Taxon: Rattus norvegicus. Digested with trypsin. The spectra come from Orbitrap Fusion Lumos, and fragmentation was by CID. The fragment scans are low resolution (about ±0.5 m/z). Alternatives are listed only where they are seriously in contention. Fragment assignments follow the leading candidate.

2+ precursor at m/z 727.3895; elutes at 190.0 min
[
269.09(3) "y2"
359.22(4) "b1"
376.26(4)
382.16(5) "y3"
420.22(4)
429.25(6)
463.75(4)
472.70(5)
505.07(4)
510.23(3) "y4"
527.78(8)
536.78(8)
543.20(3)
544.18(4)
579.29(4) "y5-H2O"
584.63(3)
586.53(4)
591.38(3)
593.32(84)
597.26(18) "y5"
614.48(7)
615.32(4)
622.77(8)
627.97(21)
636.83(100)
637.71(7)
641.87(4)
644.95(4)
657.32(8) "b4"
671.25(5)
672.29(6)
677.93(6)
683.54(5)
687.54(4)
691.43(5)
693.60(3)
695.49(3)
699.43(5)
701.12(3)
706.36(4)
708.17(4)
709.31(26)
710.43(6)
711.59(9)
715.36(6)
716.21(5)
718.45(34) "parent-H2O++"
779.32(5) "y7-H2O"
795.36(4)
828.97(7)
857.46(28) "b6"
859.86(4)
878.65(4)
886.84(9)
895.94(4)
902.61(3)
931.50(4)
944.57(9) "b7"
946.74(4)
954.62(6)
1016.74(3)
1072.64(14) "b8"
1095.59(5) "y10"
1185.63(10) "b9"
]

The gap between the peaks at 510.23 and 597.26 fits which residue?
The residue mass of serine (S) is 87.03, which matches the gap of 87.03.

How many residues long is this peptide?
11 amino acid residues.

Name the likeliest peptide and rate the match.
(tmt)-EALNSLSQLSY [0.99]

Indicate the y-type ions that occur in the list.
y2, y3, y4, y5 and y10.

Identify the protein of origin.
Ankycorbin (Rai14, Q5U312), residues 894 to 904.

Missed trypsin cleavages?
Missed sites: 0.